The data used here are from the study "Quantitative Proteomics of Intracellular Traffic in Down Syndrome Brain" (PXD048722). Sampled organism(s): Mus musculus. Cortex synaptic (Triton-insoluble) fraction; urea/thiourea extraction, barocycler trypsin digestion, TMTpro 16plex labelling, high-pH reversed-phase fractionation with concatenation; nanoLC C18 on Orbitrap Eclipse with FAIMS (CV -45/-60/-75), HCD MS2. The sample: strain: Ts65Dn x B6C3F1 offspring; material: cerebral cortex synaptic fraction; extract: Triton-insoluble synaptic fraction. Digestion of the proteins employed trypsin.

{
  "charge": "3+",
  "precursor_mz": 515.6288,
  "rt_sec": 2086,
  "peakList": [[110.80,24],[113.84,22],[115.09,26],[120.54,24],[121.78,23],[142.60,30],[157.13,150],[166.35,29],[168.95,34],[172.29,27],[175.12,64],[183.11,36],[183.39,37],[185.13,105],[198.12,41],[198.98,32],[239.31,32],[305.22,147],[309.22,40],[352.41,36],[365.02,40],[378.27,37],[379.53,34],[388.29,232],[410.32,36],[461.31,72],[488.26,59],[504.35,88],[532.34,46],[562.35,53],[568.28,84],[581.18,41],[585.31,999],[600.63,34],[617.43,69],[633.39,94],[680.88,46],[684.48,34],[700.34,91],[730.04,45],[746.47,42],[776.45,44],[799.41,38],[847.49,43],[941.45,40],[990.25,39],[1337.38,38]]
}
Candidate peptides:
  IAK(+304.21)EVDPQGQR | high
Modified residues: a TMTpro tag on K3
Elemental formula: C60[13C]7H114N18[15N]2O21
Monoisotopic mass: 1543.8643 Da
Error: +0.2 ppm
Share of listed intensity explained: 64%
Cleavages seen: 7 of 10
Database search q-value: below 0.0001
Source protein: Dynamin-1 (Dnm1, P39053)
Position in protein: 189-199
Species: Mus musculus
Order taken from the database: I1-A2, Q8-Q10
Fragment matches: 157.13 is a2; 175.12 is y1; 185.13 is b2; 305.22 is whole tag; 309.22 is b3++; 488.26 is y4; 504.35 is int(AK(+304.21)); 562.35 is int(K(+304.21)E); 568.28 is y5-NH3; 585.31 is y5; 617.43 is b3; 633.39 is int(AK(+304.21)E); 680.88 is y9++; 700.34 is y6; 746.47 is b4; 776.45 is int(K(+304.21)EVD); 799.41 is y7